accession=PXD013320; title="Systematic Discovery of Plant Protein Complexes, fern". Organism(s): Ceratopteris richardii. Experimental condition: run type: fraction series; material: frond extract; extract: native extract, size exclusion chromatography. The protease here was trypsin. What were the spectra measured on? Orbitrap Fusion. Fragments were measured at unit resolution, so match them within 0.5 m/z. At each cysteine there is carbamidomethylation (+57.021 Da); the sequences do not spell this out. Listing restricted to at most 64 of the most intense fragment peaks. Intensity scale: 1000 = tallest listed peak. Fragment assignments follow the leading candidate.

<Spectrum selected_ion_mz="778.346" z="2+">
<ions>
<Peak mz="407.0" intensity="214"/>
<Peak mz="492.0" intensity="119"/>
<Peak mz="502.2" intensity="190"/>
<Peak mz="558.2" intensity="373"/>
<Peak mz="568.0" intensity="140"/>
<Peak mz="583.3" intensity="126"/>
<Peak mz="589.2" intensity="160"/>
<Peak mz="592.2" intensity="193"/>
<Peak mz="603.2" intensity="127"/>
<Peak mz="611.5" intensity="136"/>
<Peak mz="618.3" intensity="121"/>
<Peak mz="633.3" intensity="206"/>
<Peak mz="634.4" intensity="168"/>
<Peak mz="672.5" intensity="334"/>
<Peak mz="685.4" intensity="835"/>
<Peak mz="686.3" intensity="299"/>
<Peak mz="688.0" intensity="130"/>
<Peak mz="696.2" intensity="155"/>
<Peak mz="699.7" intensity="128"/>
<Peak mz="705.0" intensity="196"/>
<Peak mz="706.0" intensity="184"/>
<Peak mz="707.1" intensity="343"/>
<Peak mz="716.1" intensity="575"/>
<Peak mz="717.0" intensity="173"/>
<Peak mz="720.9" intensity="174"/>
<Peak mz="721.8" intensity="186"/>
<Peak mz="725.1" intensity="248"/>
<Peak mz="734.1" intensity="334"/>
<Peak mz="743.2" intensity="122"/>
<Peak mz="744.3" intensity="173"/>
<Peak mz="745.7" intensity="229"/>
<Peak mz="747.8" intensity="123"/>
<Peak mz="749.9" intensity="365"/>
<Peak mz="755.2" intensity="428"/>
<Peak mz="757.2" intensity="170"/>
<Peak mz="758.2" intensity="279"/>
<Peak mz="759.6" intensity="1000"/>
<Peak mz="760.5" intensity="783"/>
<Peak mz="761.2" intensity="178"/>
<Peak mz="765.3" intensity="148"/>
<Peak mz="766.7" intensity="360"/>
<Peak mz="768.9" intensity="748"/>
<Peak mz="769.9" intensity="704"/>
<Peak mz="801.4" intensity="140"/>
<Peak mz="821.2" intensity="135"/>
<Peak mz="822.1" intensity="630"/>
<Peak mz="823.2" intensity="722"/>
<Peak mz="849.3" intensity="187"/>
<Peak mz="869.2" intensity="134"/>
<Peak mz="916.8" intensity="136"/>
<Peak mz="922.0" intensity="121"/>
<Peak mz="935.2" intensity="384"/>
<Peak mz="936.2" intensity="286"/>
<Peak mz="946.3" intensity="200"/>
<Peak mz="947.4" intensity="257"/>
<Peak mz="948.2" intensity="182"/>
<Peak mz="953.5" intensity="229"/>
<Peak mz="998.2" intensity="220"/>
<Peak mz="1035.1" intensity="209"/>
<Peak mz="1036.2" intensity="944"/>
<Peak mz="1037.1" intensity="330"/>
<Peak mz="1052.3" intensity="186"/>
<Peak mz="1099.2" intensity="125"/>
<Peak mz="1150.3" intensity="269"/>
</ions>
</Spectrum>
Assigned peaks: y6 = 707.1, y7 +D = 822.1, y8 +I = 935.2, y9 +T = 1036.2, y13++ = 749.9, b4 = 407.0, b7 +ITI = 734.1, b8 +D = 849.3, b7-H2O = 716.1, a5 = 492.0, p-H2O++ = 768.9, b7-H2O 13C = 717.0, y8 13C = 936.2, y9 13C = 1037.1
Matches:
1. GGYEITIDN(deam)SSENR 95%
Molecular formula: C63H98N18O28
Intensity explained: 31%
Bonds covered: 6 of 13
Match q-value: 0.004
Precursor neutral mass: 1554.677 Da